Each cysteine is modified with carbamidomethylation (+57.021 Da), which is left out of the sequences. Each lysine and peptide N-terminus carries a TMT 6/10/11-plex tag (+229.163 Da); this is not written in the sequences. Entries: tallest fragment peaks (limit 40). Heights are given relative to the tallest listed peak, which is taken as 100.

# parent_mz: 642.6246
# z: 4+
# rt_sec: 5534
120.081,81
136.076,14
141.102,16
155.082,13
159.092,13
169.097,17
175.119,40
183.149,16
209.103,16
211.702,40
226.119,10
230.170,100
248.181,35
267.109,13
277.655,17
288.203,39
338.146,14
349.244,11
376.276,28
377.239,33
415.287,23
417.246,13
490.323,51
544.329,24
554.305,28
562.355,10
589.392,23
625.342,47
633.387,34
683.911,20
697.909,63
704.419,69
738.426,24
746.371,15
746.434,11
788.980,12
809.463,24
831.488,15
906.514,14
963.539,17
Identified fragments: 175.119 y1 | 288.203 y2 | 417.246 y3 | 554.305 y4 | 277.655 y4(2+) | 625.342 y5 | 738.426 y6 | 809.463 y7 | 906.514 y8 | 963.539 y9 | 377.239 b1 | 490.323 b2 | 589.392 b3 | 704.419 b4 | 633.387 b7(2+) | 697.909 b8(2+) | 746.434 b9(2+) | 831.488 b11(2+) | 349.244 a1 | 141.102 int(PA-28) | 155.082 int(GP) | 169.097 int(PA) | 209.103 int(AH) | 226.119 int(GPA) | 267.109 int(HE) | 338.146 int(AHE) | 415.287 int(GK) | 544.329 int(GKE) | 562.355 int(FGK) | 120.081 immonium F | 230.170 cleaved tag
Interpretation: FLVDFGKEPLGPALAHELR (very strong, 99%)
Mods: only the fixed ones | Formula: C115[13C]8H193N27[15N]2O30 | Bonds covered: 16 of 18 | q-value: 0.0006 | Peptide ends: one end was not made by the enzyme

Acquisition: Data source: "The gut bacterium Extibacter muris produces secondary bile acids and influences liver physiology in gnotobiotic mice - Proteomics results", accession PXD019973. Sampled organism(s): Mus musculus. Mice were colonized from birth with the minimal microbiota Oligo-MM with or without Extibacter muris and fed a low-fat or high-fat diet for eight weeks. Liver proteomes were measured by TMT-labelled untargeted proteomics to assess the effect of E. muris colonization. Conditions of this sample: material: liver. Enzyme: trypsin. Spectrometer: Q Exactive HF.